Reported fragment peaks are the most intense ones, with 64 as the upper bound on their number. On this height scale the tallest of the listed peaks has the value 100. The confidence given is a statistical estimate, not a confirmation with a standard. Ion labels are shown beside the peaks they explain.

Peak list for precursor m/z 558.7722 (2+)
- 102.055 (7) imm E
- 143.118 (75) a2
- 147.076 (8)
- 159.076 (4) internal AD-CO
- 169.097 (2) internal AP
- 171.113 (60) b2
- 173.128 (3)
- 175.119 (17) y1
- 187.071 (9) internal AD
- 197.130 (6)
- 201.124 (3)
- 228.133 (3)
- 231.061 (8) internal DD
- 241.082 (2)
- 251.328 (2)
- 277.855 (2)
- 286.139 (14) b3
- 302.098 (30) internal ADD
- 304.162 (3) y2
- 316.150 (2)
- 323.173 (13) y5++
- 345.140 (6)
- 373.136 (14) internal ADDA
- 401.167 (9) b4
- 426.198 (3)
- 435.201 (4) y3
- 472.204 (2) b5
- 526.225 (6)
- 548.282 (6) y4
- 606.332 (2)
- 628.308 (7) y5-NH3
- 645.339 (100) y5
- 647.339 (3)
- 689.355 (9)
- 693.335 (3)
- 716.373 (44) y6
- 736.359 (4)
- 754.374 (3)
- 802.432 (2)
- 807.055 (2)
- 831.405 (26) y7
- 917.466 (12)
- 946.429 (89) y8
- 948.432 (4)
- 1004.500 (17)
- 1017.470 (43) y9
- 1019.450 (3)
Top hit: VADDAPLMER
ID confidence: very high, 99%
Other possibilities: none in contention
Chemical formula: C46H77N13O17S
Theoretical neutral mass: 1115.5281 Da
Cleavages seen: 9 of 9

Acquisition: Proteins were cut into peptides with trypsin. Instrument | Q Exactive.